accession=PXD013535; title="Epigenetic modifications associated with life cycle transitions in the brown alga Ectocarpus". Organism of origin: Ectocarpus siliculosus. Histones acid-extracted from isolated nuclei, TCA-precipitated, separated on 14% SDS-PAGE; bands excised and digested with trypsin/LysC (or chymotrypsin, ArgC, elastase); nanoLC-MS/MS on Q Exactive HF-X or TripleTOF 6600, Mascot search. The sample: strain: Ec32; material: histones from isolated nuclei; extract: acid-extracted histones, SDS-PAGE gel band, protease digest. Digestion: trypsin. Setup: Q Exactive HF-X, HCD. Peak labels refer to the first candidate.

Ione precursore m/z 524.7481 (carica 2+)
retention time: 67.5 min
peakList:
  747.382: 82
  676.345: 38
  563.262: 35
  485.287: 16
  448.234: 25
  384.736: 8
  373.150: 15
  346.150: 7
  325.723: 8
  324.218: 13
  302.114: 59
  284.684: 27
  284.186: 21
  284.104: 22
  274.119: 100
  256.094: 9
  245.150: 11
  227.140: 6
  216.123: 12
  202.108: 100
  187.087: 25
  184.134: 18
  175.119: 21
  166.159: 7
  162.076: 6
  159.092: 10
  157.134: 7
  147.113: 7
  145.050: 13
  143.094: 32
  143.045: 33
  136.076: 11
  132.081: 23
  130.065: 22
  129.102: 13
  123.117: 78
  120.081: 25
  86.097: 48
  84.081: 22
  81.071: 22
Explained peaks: 175.12 is y1 +R; 448.23 is y3 +C[Carbamidomethyl]L; 563.26 is y4 +D; 676.35 is y5 +I; 747.38 is y6 +A; 302.11 is b2 +DW; 373.15 is b3 +A; 284.10 is b2-H2O; 274.12 is a2; 86.10 is imm. L/I; 159.09 is imm. W
Peptide call: DWAIDC[Carbamidomethyl]LR [near certain]
PTMs: carbamidomethylation on C6
Elemental formula: C45H69N13O14S
Explained intensity: 43%
Backbone bonds with an ion: 5 of 7
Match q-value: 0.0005
Measured neutral mass: 1047.482 Da
Order not shown by the fragments: D1-W2, C6-L7